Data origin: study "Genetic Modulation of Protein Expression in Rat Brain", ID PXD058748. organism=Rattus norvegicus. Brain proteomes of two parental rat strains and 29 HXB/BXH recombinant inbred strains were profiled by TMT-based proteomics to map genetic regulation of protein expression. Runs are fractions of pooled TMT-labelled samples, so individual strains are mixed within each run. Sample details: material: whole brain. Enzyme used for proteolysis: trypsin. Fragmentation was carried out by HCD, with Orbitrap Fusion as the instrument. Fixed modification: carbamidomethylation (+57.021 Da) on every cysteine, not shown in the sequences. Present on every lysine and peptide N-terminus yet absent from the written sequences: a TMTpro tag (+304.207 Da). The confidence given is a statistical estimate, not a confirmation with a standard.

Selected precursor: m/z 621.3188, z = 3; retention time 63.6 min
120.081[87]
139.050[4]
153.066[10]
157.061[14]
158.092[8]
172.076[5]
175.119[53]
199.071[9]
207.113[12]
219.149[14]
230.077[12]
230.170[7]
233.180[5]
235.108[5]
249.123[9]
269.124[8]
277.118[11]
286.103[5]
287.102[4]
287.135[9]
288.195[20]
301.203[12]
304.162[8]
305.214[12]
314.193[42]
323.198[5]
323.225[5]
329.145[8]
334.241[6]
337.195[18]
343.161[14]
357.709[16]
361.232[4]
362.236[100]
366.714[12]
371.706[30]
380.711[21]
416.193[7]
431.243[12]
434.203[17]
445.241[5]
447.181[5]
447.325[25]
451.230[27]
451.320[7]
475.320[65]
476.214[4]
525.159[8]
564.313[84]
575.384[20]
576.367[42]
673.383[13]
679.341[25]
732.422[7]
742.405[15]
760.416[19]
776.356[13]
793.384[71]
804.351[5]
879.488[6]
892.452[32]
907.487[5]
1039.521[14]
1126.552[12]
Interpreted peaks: 120.081 = Imm-F | 158.092 = y(1)-NH3 | 175.119 = y(1) | 207.113 = int(SF-CO) | 230.077 = int(ND) | 235.108 = int(SF) | 249.123 = int(FE-CO) | 277.118 = int(FE) | 287.135 = y(2)-NH3 | 304.162 = y(2) | 305.214 = intact tag | 329.145 = int(VND) | 334.241 = a(1) | 343.161 = int(NDI) | 362.236 = b(1) | 434.203 = y(3)-NH3 | 447.325 = a(2) | 451.230 = y(3) | 475.320 = b(2) | 476.214 = int(FVND) | 564.313 = y(4) | 679.341 = y(5) | 776.356 = y(6)-NH3 | 793.384 = y(6) | 892.452 = y(7) | 1039.521 = y(8) | 1126.552 = y(9)
Best candidate: GIM[Oxidation]NSFVNDIFER
Est. probability: 0.99
Modifications: oxidation on M3
Error: -1.0 ppm
Intensity explained: 63%
Bonds covered: 11 of 12
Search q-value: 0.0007